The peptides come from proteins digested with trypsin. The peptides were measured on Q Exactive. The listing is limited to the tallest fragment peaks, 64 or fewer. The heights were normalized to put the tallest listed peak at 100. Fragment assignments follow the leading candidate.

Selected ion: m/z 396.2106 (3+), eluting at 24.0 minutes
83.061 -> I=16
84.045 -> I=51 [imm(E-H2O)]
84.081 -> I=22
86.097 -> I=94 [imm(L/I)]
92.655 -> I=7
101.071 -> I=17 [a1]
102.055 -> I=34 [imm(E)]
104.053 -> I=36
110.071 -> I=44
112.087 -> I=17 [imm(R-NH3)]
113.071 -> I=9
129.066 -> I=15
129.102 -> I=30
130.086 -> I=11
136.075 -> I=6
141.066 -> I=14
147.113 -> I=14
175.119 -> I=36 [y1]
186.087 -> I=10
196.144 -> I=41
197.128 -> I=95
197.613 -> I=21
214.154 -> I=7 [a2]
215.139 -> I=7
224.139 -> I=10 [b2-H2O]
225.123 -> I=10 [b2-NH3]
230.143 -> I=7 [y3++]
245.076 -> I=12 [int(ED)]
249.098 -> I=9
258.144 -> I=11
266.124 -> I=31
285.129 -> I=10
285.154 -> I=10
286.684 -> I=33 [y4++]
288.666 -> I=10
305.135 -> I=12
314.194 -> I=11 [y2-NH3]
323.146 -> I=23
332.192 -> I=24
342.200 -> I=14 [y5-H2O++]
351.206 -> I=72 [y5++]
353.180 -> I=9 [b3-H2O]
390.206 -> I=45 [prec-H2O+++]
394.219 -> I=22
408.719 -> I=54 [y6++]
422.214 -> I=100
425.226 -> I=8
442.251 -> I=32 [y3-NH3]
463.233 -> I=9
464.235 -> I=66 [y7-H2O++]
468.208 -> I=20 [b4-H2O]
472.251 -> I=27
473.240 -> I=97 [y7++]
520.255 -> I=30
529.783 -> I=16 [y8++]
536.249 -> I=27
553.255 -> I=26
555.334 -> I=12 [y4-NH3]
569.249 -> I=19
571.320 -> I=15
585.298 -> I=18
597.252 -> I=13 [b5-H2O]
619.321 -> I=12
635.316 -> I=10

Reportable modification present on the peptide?
No modifications to list.

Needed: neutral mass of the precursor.
From (m/z − 1.00728) × 3 we get 1185.610 Da.

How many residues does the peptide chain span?
Residue count: 9.

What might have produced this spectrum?
QLEDEIQRR, probability 99%

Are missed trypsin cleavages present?
1 in total, after R8.

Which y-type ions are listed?
y1, y3, y4, y5, y6, y7 and y8.

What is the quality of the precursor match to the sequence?
Calc. m/z 396.2107, error -0.2 ppm.

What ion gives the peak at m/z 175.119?
The signal at m/z 175.119 corresponds to y1, namely the last residue (R), charge 1+.